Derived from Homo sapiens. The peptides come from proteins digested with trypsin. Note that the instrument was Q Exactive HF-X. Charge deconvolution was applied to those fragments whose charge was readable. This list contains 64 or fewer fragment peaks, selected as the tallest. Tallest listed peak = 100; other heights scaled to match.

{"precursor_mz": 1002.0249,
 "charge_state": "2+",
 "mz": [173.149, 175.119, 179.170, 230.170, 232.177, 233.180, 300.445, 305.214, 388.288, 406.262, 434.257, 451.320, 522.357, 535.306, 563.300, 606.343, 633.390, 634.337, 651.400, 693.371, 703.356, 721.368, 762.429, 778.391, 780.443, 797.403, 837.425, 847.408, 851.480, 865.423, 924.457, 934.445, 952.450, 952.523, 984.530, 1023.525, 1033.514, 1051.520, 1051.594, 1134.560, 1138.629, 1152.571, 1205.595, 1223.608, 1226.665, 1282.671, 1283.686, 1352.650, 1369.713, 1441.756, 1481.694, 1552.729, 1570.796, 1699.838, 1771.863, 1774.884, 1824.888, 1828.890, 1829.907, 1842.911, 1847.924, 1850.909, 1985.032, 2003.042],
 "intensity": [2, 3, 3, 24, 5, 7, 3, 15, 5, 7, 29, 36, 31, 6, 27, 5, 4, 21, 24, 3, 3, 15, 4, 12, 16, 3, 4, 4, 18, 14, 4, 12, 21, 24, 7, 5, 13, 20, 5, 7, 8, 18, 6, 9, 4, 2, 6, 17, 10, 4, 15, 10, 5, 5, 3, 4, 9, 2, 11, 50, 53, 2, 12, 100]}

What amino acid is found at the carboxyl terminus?
That is lysine (K).

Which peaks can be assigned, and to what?
mz,ion
2003.042,p
451.320,y1
522.357,y2
434.257,b1
563.300,b2
952.523,y6
651.400,y3
952.450,b7
634.337,b3
1051.520,b8
1152.571,b9
851.480,y5
1352.650,b11
780.443,y4
721.368,b4
305.214,whole tag
1481.694,b12
865.423,b6
1033.514,b8-H2O
934.445,b7-H2O
778.391,b5
1552.729,b13
1369.713,y11
1223.608,b10
1138.629,y8
1134.560,b9-H2O
406.262,a1
1205.595,b10-H2O
535.306,a2
1023.525,a8
606.343,a3
1051.594,y7
837.425,a6
633.390,y3-H2O
847.408,b6-H2O
762.429,y4-H2O
924.457,a7
703.356,b4-H2O
693.371,a4
1282.671,y10

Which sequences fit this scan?
[TMTpro]-EEASGSSVTAEEAK[TMTpro], probability 0.99

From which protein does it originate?
X-ray repair cross-complementing protein 5 (XRCC5, P13010), residues 689 to 702.

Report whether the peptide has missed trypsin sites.
Zero.

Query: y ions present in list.
y1, y2, y3, y4, y5, y6, y7, y8, y10 and y11.